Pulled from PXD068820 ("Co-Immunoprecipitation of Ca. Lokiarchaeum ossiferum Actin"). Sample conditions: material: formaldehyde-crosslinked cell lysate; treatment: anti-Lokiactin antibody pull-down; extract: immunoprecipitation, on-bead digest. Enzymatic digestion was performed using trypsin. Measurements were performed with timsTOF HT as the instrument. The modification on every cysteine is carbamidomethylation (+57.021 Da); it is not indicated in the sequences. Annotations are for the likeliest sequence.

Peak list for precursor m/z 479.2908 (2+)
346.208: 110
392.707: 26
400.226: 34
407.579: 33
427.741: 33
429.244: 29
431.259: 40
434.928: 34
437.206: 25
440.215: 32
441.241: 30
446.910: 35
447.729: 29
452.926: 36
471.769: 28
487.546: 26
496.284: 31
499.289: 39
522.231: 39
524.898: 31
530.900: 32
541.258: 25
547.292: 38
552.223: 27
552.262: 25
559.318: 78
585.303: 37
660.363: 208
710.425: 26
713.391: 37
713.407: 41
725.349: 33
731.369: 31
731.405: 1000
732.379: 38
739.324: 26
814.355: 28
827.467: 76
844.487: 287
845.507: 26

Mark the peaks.
346.208 -> y3 +AQK; 559.318 -> y5 +NV; 660.363 -> y6 +T; 731.405 -> y7 +A; 844.487 -> y8 +I; 713.391 -> y7-H2O; 827.467 -> y8-NH3

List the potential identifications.
IIATNVAQK
Chance of being right: 0.99